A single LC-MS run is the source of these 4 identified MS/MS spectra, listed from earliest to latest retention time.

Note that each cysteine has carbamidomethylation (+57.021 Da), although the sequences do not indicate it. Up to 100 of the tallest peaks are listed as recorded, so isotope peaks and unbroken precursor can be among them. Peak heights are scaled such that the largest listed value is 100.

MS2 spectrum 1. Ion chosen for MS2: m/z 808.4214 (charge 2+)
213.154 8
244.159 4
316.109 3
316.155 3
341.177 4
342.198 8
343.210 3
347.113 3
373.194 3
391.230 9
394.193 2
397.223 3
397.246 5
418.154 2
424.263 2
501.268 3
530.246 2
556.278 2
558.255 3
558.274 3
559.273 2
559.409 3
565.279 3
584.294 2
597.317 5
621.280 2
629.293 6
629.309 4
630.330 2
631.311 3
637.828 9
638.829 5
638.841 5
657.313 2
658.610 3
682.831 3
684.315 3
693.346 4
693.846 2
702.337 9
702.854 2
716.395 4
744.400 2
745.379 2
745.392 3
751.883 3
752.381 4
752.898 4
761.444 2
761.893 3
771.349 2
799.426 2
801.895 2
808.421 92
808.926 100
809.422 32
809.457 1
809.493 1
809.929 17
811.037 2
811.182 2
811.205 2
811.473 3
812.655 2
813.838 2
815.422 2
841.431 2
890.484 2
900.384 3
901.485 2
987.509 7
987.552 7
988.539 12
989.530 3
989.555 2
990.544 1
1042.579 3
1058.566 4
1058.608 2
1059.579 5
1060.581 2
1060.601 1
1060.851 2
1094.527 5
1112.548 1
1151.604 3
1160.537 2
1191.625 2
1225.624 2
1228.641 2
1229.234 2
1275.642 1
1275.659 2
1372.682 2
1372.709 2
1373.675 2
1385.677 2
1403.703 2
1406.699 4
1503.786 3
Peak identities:
244.159 → y_2 +PK
391.230 → y_3 +F
761.444 → y_6 +KEI
890.484 → y_7 +E
987.552 → y_8 +P
1058.608 → y_9 +A
637.828 → y_11++ +SE
1403.703 → y_12 +E
751.883 → y_13++ +V
342.198 → b_3 +LVE
558.274 → b_5 +SE
629.309 → b_6 +A
1112.548 → b_10
1225.624 → b_11 +I
1372.709 → b_12 +F
1385.677 → y_12-H2O
693.346 → y_12-H2O++
1094.527 → b_10-H2O
799.426 → precursor-H2O++
597.317 → internal PEKEI
693.846 → y_12-H2O++ isotope
752.381 → y_13++ isotope
Sequence: LVESEAPEKEIFPK
Estimated confidence: near certain, 99%

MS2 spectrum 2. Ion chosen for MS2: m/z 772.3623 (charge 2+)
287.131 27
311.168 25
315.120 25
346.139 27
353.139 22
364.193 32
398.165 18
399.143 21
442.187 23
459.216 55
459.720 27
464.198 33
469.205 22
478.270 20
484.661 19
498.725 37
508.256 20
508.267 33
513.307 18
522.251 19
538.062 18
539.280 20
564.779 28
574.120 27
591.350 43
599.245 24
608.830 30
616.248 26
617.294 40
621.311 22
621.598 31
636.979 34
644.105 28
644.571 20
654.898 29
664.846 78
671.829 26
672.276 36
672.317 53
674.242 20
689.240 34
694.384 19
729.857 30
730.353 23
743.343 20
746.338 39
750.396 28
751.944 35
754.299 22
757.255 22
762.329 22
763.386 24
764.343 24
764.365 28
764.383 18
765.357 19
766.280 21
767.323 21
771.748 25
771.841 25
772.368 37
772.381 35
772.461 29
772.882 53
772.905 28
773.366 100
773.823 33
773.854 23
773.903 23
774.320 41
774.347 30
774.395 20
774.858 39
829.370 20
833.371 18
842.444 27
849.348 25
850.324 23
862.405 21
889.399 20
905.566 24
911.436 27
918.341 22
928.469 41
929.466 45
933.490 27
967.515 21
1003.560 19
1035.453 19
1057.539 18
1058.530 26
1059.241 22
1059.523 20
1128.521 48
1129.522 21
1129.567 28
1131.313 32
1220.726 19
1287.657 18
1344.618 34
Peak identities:
478.270 → y_4
591.350 → y_5 +L
928.469 → y_8 +SYS
1057.539 → y_9 +E
564.779 → y_10++ +A
1344.618 → y_12 +DT
616.248 → b_6
911.436 → y_8-NH3
398.165 → b_4-H2O
399.143 → b_4-NH3
469.205 → b_5-H2O
287.131 → a_3
772.368 → precursor++
929.466 → y_8 isotope
Sequence: AQDTAESYSLISMK
Estimated confidence: very likely, 90%

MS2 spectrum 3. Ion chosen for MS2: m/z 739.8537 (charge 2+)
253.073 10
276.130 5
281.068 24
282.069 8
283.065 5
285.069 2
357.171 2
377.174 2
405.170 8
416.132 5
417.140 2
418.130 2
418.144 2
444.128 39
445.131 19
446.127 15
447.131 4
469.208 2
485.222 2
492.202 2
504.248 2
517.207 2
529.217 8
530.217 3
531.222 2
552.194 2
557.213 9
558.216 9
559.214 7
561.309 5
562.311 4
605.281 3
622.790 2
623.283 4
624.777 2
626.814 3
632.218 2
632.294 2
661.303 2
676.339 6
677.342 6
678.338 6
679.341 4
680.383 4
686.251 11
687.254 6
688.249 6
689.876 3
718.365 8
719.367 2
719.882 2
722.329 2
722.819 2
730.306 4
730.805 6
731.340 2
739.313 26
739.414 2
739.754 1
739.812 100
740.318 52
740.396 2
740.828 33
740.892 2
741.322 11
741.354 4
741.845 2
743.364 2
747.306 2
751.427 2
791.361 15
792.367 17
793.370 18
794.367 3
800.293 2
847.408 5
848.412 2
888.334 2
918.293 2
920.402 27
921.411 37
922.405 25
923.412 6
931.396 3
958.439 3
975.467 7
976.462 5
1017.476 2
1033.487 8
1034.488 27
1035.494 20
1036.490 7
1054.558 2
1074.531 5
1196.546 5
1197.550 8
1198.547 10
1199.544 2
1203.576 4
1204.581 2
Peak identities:
377.174 → y_3 +SDR
492.202 → y_4 +D
605.281 → y_5 +L
718.365 → y_6 +I
847.408 → y_7 +E
975.467 → y_8 +Q
1074.531 → y_9 +V
1203.576 → y_10 +E
276.130 → b_2 +FQ
405.170 → b_3 +E
504.248 → b_4 +V
632.294 → b_5 +Q
958.439 → y_8-NH3
731.340 → precursor-NH3++
719.367 → y_6 isotope
848.412 → y_7 isotope
976.462 → y_8 isotope
1204.581 → y_10 isotope
Sequence: FQEVQEILDSDR
Estimated confidence: very likely, 90%

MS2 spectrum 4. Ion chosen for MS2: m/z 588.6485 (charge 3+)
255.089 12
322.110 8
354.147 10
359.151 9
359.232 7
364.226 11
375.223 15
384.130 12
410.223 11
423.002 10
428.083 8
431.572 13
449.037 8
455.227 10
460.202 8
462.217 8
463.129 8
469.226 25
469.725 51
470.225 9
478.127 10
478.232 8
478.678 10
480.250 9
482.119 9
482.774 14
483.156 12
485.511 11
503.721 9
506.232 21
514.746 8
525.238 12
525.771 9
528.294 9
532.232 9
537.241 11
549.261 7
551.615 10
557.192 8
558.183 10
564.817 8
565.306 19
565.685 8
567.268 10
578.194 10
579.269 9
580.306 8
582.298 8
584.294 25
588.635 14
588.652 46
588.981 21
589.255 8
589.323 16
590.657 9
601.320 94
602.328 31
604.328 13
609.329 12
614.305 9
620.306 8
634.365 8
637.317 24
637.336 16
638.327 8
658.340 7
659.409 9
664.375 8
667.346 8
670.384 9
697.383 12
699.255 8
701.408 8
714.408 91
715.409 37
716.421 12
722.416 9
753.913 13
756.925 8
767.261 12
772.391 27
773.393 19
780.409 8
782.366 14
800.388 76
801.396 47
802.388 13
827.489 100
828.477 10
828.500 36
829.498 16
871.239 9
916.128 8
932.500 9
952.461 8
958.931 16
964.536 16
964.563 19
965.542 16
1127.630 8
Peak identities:
601.320 → y_5
714.408 → y_6 +L
827.489 → y_7 +I
964.563 → y_8 +H
482.774 → y_8++
1127.630 → y_9 +Y
664.375 → y_11++ +SI
637.336 → b_6
800.388 → b_7 +Y
469.226 → b_8++ +H
525.771 → b_9++ +I
584.294 → y_5-NH3
697.383 → y_6-NH3
506.232 → b_5-H2O
782.366 → b_7-H2O
609.329 → a_6
772.391 → a_7
588.652 → precursor+++
588.981 → precursor+++ isotope
602.328 → y_5 isotope
715.409 → y_6 isotope
773.393 → a_7 isotope
801.396 → b_7 isotope
828.500 → y_7 isotope
829.498 → y_7 2nd isotope
Sequence: HDALSIYHILPETVR
Estimated confidence: very likely, 90%

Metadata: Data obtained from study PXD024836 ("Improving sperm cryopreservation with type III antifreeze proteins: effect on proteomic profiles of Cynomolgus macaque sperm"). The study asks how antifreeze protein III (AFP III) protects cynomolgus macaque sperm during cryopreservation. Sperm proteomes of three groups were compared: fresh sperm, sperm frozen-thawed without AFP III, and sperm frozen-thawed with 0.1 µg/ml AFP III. The sample: organism: Macaca fascicularis; material: sperm. Digestion enzyme: trypsin. The experiment used timsTOF Pro as its mass spectrometer.